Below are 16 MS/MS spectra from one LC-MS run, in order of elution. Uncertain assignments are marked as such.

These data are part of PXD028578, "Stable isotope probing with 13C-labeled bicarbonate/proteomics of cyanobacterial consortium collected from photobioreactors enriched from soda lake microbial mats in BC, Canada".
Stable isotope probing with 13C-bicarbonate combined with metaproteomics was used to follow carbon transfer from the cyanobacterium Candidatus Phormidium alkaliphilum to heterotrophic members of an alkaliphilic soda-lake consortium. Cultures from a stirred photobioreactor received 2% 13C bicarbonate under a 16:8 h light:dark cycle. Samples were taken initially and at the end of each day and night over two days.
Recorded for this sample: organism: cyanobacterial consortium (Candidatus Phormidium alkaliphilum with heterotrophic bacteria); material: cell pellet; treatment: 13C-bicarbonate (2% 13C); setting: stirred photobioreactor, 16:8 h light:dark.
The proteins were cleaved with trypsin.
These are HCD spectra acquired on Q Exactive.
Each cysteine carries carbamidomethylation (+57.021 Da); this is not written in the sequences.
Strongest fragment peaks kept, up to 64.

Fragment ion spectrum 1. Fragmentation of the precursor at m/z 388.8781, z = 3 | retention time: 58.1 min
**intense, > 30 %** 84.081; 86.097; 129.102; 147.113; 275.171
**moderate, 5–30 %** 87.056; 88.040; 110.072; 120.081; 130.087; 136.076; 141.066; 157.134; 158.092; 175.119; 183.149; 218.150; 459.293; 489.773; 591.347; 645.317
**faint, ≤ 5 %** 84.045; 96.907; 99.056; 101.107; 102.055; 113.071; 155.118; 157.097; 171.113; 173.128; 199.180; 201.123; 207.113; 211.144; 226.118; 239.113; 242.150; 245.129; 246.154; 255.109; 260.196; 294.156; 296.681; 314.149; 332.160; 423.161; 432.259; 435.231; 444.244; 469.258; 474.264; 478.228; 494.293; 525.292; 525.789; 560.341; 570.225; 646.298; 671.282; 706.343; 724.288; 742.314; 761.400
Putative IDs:
1. NADRFTAIGAK isolated at M+1 - 99%
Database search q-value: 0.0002 | Neutral mass: 1163.612 Da (M+1 peak)
Interpreted peaks:
m/z 147.11: y1 +K
m/z 218.15: y2 +A
m/z 275.17: y3 +G
m/z 459.29: y5 +AI
m/z 560.34: y6 +T
m/z 432.26: y8^2+ +RF
m/z 489.77: y9^2+ +D
m/z 525.29: y10^2+ +A
m/z 129.10: y1-H2O
m/z 130.09: y1-NH3
m/z 201.12: y2-NH3
m/z 87.06: a1
m/z 158.09: a2
m/z 171.11: internal IG
m/z 242.15: internal AIG
m/z 84.08: Imm-K-NH3
m/z 86.10: Imm-L/I
m/z 88.04: Imm-D
m/z 101.11: Imm-K
m/z 120.08: Imm-F
m/z 525.79: y10^2+ isotope

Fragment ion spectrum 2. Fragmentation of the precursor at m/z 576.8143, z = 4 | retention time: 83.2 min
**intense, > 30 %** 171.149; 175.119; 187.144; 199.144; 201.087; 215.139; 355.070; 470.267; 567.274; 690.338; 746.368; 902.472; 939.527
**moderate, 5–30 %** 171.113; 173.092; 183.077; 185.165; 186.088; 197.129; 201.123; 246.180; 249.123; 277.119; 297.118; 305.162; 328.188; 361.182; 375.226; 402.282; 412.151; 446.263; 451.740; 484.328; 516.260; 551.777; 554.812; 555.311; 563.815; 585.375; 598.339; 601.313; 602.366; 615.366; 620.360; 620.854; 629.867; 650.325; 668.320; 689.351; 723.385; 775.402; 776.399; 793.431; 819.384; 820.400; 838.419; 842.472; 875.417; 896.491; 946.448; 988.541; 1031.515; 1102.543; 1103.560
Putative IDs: unidentified
Neutral mass: 2303.228 Da

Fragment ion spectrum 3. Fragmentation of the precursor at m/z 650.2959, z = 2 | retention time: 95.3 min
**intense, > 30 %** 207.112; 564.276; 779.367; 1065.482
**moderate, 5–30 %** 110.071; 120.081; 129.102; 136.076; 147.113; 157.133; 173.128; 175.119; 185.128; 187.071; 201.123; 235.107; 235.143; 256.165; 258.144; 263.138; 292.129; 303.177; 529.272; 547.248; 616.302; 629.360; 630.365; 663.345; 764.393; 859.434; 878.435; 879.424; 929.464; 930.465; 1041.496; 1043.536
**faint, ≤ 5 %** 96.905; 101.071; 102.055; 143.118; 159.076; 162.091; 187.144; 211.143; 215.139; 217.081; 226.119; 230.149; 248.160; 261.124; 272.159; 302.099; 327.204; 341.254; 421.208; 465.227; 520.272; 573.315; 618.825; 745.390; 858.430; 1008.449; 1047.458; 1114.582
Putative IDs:
1. SFGEDTVPYER - 99%
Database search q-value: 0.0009 | Neutral mass: 1298.577 Da
Interpreted peaks:
m/z 175.12: y1 +R
m/z 564.28: y4 +PYE
m/z 663.35: y5 +V
m/z 764.39: y6 +T
m/z 879.42: y7 +D
m/z 1065.48: y9 +GE
m/z 235.11: b2 +SF
m/z 292.13: b3 +G
m/z 547.25: y4-NH3
m/z 207.11: a2
m/z 159.08: internal GE-CO
m/z 173.13: internal TV-CO
m/z 187.07: internal GE
m/z 201.12: internal TV
m/z 217.08: internal DT
m/z 261.12: internal PY
m/z 302.10: internal GED
m/z 102.06: Imm-E
m/z 120.08: Imm-F
m/z 136.08: Imm-Y

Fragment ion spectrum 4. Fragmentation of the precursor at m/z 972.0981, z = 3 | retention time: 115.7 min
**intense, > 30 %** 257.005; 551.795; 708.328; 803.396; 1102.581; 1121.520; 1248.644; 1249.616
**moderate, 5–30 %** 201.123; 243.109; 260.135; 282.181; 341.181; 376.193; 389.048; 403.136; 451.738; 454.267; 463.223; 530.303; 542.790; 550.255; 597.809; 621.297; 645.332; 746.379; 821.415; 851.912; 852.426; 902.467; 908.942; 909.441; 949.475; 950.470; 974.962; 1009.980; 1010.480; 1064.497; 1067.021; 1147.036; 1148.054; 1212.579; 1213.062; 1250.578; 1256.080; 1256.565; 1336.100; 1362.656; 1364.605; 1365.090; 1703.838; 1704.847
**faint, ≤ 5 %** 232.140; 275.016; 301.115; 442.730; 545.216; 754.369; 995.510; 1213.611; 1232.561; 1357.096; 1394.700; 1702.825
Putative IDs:
1. NAGCSMCLAMNPDKLEGDQISASSSNR isolated at M+1 - 99%
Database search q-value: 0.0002 | Neutral mass: 2913.272 Da (M+1 peak)
Interpreted peaks:
m/z 376.19: y3 +SNR
m/z 463.22: y4 +S
m/z 550.26: y5 +S
m/z 621.30: y6 +A
m/z 708.33: y7 +S
m/z 821.42: y8 +I
m/z 949.48: y9 +Q
m/z 1064.50: y10 +D
m/z 1121.52: y11 +G
m/z 1250.58: y12 +E
m/z 746.38: y14^2+ +KL
m/z 1703.84: y16 +PD
m/z 852.43: y16^2+
m/z 909.44: y17^2+ +N
m/z 974.96: y18^2+ +M
m/z 1010.48: y19^2+ +A
m/z 1067.02: y20^2+ +L
m/z 1147.04: y21^2+ +C
m/z 1212.58: y22^2+ +M
m/z 1256.08: y23^2+ +S
m/z 1336.10: y24^2+ +C
m/z 1364.61: y25^2+ +G
m/z 243.11: b3 +NAG
m/z 403.14: b4 +C
m/z 803.40: y8-H2O
m/z 1232.56: y12-H2O
m/z 201.12: internal IS
m/z 301.12: internal GDQ
m/z 341.18: internal PDK
m/z 454.27: internal PDKL
m/z 1704.85: y16 isotope

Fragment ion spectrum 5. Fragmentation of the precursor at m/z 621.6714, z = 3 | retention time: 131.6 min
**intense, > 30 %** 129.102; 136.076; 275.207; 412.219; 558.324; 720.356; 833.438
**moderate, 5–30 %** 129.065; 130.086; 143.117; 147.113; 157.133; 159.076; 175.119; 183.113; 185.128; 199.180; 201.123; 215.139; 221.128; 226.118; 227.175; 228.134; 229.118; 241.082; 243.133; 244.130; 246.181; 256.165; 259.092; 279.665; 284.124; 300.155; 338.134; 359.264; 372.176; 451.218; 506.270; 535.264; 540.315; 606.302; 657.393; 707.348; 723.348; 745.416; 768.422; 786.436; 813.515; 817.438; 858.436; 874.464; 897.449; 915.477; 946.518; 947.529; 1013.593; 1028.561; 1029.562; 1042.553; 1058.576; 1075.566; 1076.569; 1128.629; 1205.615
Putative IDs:
1. KIFNEPELAITATCVR isolated at M+1 - 85%
2. anything else - 15%
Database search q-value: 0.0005 | Neutral mass: 1861.992 Da (M+1 peak)
Interpreted peaks:
m/z 175.12: y1 +R
m/z 535.26: y4 +TCV
m/z 606.30: y5 +A
m/z 707.35: y6 +T
m/z 858.44: b7
m/z 1042.55: b9 +LA

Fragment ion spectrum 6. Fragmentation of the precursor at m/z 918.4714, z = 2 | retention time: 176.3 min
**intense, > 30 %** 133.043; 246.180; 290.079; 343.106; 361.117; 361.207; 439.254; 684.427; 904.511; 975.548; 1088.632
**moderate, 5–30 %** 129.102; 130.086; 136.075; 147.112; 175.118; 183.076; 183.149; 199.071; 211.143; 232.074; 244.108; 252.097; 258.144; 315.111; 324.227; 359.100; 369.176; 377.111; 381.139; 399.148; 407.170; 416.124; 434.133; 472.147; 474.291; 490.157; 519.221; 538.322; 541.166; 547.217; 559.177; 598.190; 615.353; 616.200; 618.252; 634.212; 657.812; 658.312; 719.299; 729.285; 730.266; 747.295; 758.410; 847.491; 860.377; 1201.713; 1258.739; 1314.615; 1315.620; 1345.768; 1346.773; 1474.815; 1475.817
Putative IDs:
1. EACESGILAGYPLIDVK isolated at M+1 - 99%
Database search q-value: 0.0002 | Neutral mass: 1834.928 Da (M+1 peak)
Interpreted peaks:
m/z 147.11: y1 +K
m/z 246.18: y2 +V
m/z 361.21: y3 +D
m/z 474.29: y4 +I
m/z 684.43: y6 +PL
m/z 847.49: y7 +Y
m/z 904.51: y8 +G
m/z 975.55: y9 +A
m/z 1088.63: y10 +L
m/z 1201.71: y11 +I
m/z 1258.74: y12 +G
m/z 1345.77: y13 +S
m/z 1474.82: y14 +E
m/z 361.12: b3 +EAC
m/z 490.16: b4 +E
m/z 634.21: b6 +SG
m/z 747.30: b7 +I
m/z 860.38: b8 +L
m/z 129.10: y1-H2O
m/z 130.09: y1-NH3
m/z 183.08: b2-H2O
m/z 343.11: b3-H2O
m/z 472.15: b4-H2O
m/z 559.18: b5-H2O
m/z 616.20: b6-H2O
m/z 729.29: b7-H2O
m/z 719.30: a7
m/z 183.15: internal PL-CO
m/z 211.14: internal PL
m/z 232.07: internal AC
m/z 258.14: internal SGI
m/z 290.08: internal CE
m/z 324.23: internal PLI
m/z 359.10: internal CES-H2O
m/z 377.11: internal CES
m/z 434.13: internal CESG
m/z 439.25: internal PLID
m/z 538.32: internal PLIDV
m/z 133.04: Imm-C(cam)
m/z 136.08: Imm-Y
m/z 1346.77: y13 isotope
m/z 1475.82: y14 isotope

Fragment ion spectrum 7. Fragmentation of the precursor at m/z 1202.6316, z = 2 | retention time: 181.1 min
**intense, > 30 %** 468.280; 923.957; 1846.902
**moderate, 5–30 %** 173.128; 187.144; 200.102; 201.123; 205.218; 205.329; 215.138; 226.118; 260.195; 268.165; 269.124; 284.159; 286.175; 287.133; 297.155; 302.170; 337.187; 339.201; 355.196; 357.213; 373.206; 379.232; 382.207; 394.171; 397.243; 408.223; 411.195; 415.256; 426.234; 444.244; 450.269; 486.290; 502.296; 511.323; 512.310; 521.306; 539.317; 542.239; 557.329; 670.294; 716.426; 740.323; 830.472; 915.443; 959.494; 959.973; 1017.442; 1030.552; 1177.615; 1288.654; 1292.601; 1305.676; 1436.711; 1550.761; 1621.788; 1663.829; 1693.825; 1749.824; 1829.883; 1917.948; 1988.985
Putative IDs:
1. SITIAAPGAAN[Deamidated]MQFAENTLNKIK - 20%
2. SITIAAPGAANMQFAENTLN[Deamidated]KIK - 20%
3. SITIAAPGAANMQFAEN[Deamidated]TLNKIK - 15%
4. SITIAAPGAANMQFAENTLNKIK isolated at M+1 - 15%
5. anything else - 30%
A deamidated peptide is hard to tell from a heavier isotope of the unmodified one.
Neutral mass: 2403.249 Da
Interpreted peaks (top candidate):
m/z 260.20: y2 +IK
m/z 1693.83: y15
m/z 959.97: y18^2+ +APG
m/z 201.12: b2 +SI
m/z 302.17: b3 +T
m/z 415.26: b4 +I
m/z 486.29: b5 +A
m/z 557.33: b6 +A
m/z 284.16: b3-H2O
m/z 397.24: b4-H2O
m/z 468.28: b5-H2O
m/z 539.32: b6-H2O
m/z 173.13: a2
m/z 200.10: internal GAA
m/z 226.12: internal APG
m/z 268.17: internal TIA-H2O
m/z 286.18: internal TIA
m/z 297.16: internal AAPG
m/z 357.21: internal TIAA

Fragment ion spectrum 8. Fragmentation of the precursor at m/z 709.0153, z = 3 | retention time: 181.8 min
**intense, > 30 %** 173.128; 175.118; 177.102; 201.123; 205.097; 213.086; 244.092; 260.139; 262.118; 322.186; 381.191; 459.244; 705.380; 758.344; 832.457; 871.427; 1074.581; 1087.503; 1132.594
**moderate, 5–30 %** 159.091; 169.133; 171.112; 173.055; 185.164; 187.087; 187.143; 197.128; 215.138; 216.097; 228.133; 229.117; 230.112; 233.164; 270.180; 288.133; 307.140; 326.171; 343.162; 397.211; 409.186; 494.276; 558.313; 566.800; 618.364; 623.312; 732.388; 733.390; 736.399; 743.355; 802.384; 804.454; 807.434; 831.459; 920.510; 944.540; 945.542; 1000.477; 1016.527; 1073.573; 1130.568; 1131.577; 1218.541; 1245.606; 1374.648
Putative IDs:
1. GFGFITQEN[Deamidated]GGPDVFVHFR - 85%
2. GFGFITQENGGPDVFVHFR isolated at M+1 - 5%
A deamidated peptide is hard to tell from a heavier isotope of the unmodified one.
Neutral mass: 2124.024 Da
Interpreted peaks (top candidate):
m/z 175.12: y1 +R
m/z 322.19: y2 +F
m/z 459.24: y3 +H
m/z 558.31: y4 +V
m/z 705.38: y5 +F
m/z 804.45: y6 +V
m/z 1016.53: y8 +PD
m/z 1130.57: y10 +GG
m/z 1245.61: y11 +N[Deamidated]
m/z 1374.65: y12 +E
m/z 802.38: y14^2+ +TQ
m/z 205.10: b2 +GF
m/z 262.12: b3 +G
m/z 409.19: b4 +F
m/z 623.31: b6 +IT
m/z 187.09: b2-H2O
m/z 177.10: a2
m/z 381.19: a4
m/z 1131.58: y10 isotope

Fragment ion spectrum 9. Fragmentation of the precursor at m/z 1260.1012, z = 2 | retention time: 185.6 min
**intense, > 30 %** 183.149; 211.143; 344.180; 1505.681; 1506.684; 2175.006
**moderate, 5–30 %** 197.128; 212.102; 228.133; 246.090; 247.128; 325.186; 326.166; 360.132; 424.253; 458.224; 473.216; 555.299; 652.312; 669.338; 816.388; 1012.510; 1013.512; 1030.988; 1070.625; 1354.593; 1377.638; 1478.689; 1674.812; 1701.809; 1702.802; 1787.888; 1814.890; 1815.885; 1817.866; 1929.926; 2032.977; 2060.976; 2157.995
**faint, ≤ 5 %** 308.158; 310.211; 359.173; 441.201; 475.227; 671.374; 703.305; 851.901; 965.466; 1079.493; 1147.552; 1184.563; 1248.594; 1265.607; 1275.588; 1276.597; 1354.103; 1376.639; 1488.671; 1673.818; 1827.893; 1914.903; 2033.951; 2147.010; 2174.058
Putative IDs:
1. AAAGGFESGLNRETEP[Oxidation]VLNMNPLD isolated at M+1 - 75%
2. anything else - 25%
Neutral mass: 2518.188 Da (M+1 peak)
Interpreted peaks:
m/z 247.13: y2 +LD
m/z 344.18: y3 +P
m/z 458.22: y4 +N
m/z 703.31: y6 +NM
m/z 816.39: y7 +L
m/z 1827.89: y16
m/z 1914.90: y17 +S
m/z 475.23: b6
m/z 1702.80: b17
m/z 851.90: b17^2+
m/z 1815.89: b18 +L
m/z 1929.93: b19 +N
m/z 965.47: b19^2+
m/z 2060.98: b20 +M
m/z 1030.99: b20^2+
m/z 2175.01: b21 +N
m/z 326.17: y3-H2O
m/z 441.20: y4-NH3
m/z 2158.00: b21-NH3
m/z 1079.49: b21-NH3^2+
m/z 1184.56: b23-NH3^2+
m/z 1674.81: a17
m/z 1787.89: a18
m/z 2032.98: a20
m/z 2147.01: a21
m/z 183.15: internal PL-CO
m/z 211.14: internal PL
m/z 212.10: internal NP
m/z 228.13: internal LN
m/z 246.09: internal NM
m/z 325.19: internal NPL
m/z 359.17: internal LNM
m/z 360.13: internal NMN
m/z 473.22: internal LNMN

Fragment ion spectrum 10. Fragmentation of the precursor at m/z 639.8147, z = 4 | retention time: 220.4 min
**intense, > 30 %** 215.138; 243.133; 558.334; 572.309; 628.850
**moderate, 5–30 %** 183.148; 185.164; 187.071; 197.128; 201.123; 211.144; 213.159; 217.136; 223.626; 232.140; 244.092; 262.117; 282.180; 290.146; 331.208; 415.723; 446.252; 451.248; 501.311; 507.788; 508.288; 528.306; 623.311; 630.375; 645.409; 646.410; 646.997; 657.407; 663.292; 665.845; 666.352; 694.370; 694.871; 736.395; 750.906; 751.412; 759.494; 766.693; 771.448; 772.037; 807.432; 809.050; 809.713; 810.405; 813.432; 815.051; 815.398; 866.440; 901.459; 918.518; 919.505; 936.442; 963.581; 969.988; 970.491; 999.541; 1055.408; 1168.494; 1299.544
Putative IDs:
1. LENMEHADDIMLELAGIVDRDR isolated at M+1 - 99%
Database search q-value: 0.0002 | Neutral mass: 2555.230 Da (M+1 peak)
Interpreted peaks:
m/z 290.15: y2 +DR
m/z 223.63: y3^2+ +R
m/z 415.72: y7^2+
m/z 451.25: y8^2+ +A
m/z 507.79: y9^2+ +L
m/z 572.31: y10^2+ +E
m/z 628.85: y11^2+ +L
m/z 694.37: y12^2+ +M
m/z 750.91: y13^2+ +I
m/z 901.46: y16^2+ +ADD
m/z 969.99: y17^2+ +H
m/z 647.00: y17^3+
m/z 243.13: b2 +LE
m/z 1055.41: b9
m/z 1168.49: b10 +I
m/z 1299.54: b11 +M
m/z 215.14: a2
m/z 508.29: y9^2+ isotope
m/z 694.87: y12^2+ isotope
m/z 751.41: y13^2+ isotope
m/z 970.49: y17^2+ isotope

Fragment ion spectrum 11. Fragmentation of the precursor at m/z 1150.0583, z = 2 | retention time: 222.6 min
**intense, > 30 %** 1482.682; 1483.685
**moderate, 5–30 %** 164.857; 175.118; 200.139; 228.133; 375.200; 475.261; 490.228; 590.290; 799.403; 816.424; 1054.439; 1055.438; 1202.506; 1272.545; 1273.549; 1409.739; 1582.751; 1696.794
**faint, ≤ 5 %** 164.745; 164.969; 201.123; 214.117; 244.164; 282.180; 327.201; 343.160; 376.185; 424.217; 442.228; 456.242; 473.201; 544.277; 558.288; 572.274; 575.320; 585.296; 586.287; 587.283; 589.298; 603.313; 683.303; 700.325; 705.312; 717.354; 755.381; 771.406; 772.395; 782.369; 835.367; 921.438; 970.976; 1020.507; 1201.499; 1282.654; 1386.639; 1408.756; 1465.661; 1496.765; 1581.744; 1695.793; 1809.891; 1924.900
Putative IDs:
1. NLFDLNVPIAFGYEDDTAQR isolated at M+1 - 99%
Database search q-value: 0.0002 | Neutral mass: 2298.102 Da (M+1 peak)
Interpreted peaks:
m/z 175.12: y1 +R
m/z 475.26: y4 +TAQ
m/z 590.29: y5 +D
m/z 705.31: y6 +D
m/z 1054.44: y9 +GYE
m/z 1201.50: y10 +F
m/z 1272.55: y11 +A
m/z 1482.68: y13 +PI
m/z 1581.74: y14 +V
m/z 1695.79: y15 +N
m/z 228.13: b2 +NL
m/z 375.20: b3 +F
m/z 490.23: b4 +D
m/z 603.31: b5 +L
m/z 717.35: b6 +N
m/z 816.42: b7 +V
m/z 1924.90: b17
m/z 572.27: y5-H2O
m/z 1465.66: y13-NH3
m/z 782.37: y14-H2O^2+
m/z 473.20: b4-NH3
m/z 585.30: b5-H2O
m/z 586.29: b5-NH3
m/z 700.33: b6-NH3
m/z 799.40: b7-NH3
m/z 200.14: a2
m/z 575.32: a5
m/z 214.12: internal NV
m/z 282.18: internal PIA
m/z 327.20: internal LNV
m/z 343.16: internal DLN
m/z 376.19: internal LFD
m/z 442.23: internal DLNV
m/z 1055.44: y9 isotope
m/z 1202.51: y10 isotope
m/z 1273.55: y11 isotope
m/z 1483.69: y13 isotope
m/z 1582.75: y14 isotope
m/z 1696.79: y15 isotope

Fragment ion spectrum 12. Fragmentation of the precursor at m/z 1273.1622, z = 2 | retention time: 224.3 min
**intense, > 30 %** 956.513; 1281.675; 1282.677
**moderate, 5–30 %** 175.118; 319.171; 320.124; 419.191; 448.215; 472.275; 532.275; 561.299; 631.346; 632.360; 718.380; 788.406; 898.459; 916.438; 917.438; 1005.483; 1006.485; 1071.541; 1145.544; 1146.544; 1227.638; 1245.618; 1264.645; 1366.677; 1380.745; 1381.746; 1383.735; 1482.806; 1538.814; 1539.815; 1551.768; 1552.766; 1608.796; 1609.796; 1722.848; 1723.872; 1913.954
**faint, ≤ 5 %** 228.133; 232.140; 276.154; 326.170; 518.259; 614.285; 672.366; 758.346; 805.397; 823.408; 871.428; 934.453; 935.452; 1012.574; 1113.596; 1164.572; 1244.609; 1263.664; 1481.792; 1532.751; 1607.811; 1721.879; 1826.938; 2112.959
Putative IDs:
1. DGFVIVSSEAGTVPIDPANILESGR isolated at M+2 - 99%
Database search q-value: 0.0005 | Neutral mass: 2544.310 Da (M+2 peak)
Interpreted peaks:
m/z 175.12: y1 +R
m/z 232.14: y2 +G
m/z 319.17: y3 +S
m/z 448.22: y4 +E
m/z 561.30: y5 +L
m/z 956.51: y9
m/z 1071.54: y10 +D
m/z 1281.68: y12 +PI
m/z 1380.75: y13 +V
m/z 1481.79: y14 +T
m/z 1538.81: y15 +G
m/z 320.12: b3 +DGF
m/z 419.19: b4 +V
m/z 532.28: b5 +I
m/z 631.35: b6 +V
m/z 718.38: b7 +S
m/z 934.45: b9 +SE
m/z 1005.48: b10 +A
m/z 1264.65: y12-NH3
m/z 1721.88: y17-NH3
m/z 916.44: b9-H2O
m/z 1145.54: b12-H2O
m/z 1244.61: b13-H2O
m/z 228.13: internal NI
m/z 326.17: internal PID
m/z 917.44: b9-H2O isotope
m/z 935.45: b9 isotope
m/z 1006.49: b10 isotope
m/z 1146.54: b12-H2O isotope
m/z 1245.62: b13-H2O isotope
m/z 1282.68: y12 isotope
m/z 1381.75: y13 isotope
m/z 1482.81: y14 isotope
m/z 1539.82: y15 isotope

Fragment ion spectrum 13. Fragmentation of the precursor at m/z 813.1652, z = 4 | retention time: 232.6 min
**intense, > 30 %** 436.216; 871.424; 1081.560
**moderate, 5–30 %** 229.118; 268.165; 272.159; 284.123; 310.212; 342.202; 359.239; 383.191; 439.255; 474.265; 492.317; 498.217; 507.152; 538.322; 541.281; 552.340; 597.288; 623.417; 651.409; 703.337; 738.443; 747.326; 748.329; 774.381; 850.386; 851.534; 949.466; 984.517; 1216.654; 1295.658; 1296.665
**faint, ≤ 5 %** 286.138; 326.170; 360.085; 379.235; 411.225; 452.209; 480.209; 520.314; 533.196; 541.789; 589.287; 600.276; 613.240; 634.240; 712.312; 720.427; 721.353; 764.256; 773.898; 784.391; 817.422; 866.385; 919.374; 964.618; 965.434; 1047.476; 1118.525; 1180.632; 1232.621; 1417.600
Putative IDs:
1. LGIPIIAM[Oxidation]LDTNCDPDVVDVPIPANDDAIR isolated at M+1 - 80%
2. anything else - 20%
Neutral mass: 3248.632 Da (M+1 peak)
Interpreted peaks:
m/z 359.24: y3 +AIR
m/z 474.27: y4 +D
m/z 589.29: y5 +D
m/z 703.34: y6 +N
m/z 774.38: y7 +A
m/z 871.42: y8 +P
m/z 436.22: y8^2+
m/z 984.52: y9 +I
m/z 1081.56: y10 +P
m/z 541.28: y10^2+
m/z 1180.63: y11 +V
m/z 1295.66: y12 +D
m/z 229.12: internal LD
m/z 268.17: internal GIP
m/z 310.21: internal VPI
m/z 379.24: internal PIPA
m/z 411.23: internal PDVV
m/z 1296.67: y12 isotope

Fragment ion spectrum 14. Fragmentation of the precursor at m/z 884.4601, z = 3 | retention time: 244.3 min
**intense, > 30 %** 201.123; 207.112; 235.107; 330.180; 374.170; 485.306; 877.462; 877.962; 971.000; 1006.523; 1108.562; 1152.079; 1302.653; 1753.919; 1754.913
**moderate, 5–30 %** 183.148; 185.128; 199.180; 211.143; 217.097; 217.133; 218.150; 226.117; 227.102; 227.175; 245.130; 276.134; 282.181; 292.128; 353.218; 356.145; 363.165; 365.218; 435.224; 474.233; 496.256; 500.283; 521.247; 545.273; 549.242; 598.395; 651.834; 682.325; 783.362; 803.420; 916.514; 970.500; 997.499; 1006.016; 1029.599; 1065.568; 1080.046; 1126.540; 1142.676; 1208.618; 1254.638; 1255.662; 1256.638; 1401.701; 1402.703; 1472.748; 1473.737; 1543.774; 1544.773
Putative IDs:
1. FSLSGFAWPLAAFKEITTGEMFAK isolated at M+2 - 99%
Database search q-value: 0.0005 | Neutral mass: 2650.358 Da (M+2 peak)
Interpreted peaks:
m/z 218.15: y2 +AK
m/z 365.22: y3 +F
m/z 496.26: y4 +M
m/z 682.33: y6 +GE
m/z 783.36: y7 +T
m/z 997.50: y9 +IT
m/z 1126.54: y10 +E
m/z 1254.64: y11 +K
m/z 1401.70: y12 +F
m/z 1472.75: y13 +A
m/z 1543.77: y14 +A
m/z 1753.92: y16 +PL
m/z 877.46: y16^2+
m/z 970.50: y17^2+ +W
m/z 1006.02: y18^2+ +A
m/z 235.11: b2 +FS
m/z 435.22: b4 +LS
m/z 201.12: y2-NH3
m/z 217.10: b2-H2O
m/z 330.18: b3-H2O
m/z 474.23: b5-H2O
m/z 207.11: a2
m/z 276.13: internal GFA
m/z 282.18: internal PLA
m/z 292.13: internal SGF
m/z 353.22: internal PLAA
m/z 363.17: internal SGFA
m/z 500.28: internal PLAAF
m/z 877.96: y16^2+ isotope
m/z 971.00: y17^2+ isotope
m/z 1006.52: y18^2+ isotope
m/z 1402.70: y12 isotope
m/z 1544.77: y14 isotope
m/z 1754.91: y16 isotope

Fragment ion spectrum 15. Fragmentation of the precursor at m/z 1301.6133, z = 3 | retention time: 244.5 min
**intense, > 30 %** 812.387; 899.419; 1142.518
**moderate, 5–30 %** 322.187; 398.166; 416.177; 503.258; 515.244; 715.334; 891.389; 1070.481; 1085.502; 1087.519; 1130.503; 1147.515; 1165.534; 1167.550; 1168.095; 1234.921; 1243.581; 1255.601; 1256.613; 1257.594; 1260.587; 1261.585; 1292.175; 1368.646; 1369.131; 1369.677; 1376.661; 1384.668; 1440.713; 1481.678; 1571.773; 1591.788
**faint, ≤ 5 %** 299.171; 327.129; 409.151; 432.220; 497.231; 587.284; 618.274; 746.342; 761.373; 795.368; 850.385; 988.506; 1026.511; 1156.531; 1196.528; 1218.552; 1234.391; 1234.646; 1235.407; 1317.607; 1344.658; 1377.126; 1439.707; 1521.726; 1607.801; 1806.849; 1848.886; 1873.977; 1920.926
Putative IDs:
1. DGATSVNDFQQLGYTAEALANYMALLGWSPPDAEER isolated at M+2 - 55%
2. anything else - 45%
Neutral mass: 3901.818 Da (M+2 peak)
Interpreted peaks:
m/z 1256.61: y11
m/z 1369.68: y12 +L
m/z 1440.71: y13 +A
m/z 1571.77: y14 +M
m/z 1848.89: y16 +NY
m/z 416.18: y3-NH3
m/z 795.37: y7-H2O
m/z 327.13: b4-H2O

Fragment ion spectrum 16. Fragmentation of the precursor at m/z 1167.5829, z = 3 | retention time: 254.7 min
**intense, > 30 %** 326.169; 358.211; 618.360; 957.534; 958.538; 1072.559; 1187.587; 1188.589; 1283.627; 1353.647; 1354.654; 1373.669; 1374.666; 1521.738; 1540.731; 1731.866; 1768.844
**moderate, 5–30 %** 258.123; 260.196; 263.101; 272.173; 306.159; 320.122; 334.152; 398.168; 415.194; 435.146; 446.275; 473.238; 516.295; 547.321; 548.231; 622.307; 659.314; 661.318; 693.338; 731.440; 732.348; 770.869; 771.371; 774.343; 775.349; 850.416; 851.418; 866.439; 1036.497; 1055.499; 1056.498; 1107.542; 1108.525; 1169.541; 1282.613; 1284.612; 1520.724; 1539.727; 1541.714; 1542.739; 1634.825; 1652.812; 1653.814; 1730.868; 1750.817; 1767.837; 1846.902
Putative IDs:
1. DFGDLLAWHNLAWIDPLFWDDPEIATWLK isolated at M+3 - 99%
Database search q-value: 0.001 | Neutral mass: 3499.727 Da (M+3 peak)
Interpreted peaks:
m/z 260.20: y2 +LK
m/z 446.28: y3 +W
m/z 547.32: y4 +T
m/z 618.36: y5 +A
m/z 731.44: y6 +I
m/z 957.53: y8 +PE
m/z 1072.56: y9 +D
m/z 1187.59: y10 +D
m/z 1373.67: y11 +W
m/z 1520.72: y12 +F
m/z 1730.87: y14 +PL
m/z 263.10: b2 +DF
m/z 320.12: b3 +G
m/z 435.15: b4 +D
m/z 548.23: b5 +L
m/z 661.32: b6 +L
m/z 732.35: b7 +A
m/z 1282.61: b11
m/z 1353.65: b12 +A
m/z 1539.73: b13 +W
m/z 1652.81: b14 +I
m/z 1767.84: b15 +D
m/z 1374.67: y22-H2O^2+
m/z 1750.82: b15-NH3
m/z 258.12: internal AW
m/z 306.16: internal FW-CO
m/z 326.17: internal IDP
m/z 334.15: internal FW
m/z 358.21: internal PLF
m/z 415.19: internal WID
m/z 473.24: internal DPLF
m/z 659.31: internal PLFWD
m/z 774.34: internal PLFWDD
m/z 775.35: internal PLFWDD isotope
m/z 958.54: y8 isotope
m/z 1188.59: y10 isotope
m/z 1283.63: b11 isotope
m/z 1354.65: b12 isotope
m/z 1521.74: y12 isotope
m/z 1540.73: b13 isotope
m/z 1653.81: b14 isotope
m/z 1731.87: y14 isotope
m/z 1768.84: b15 isotope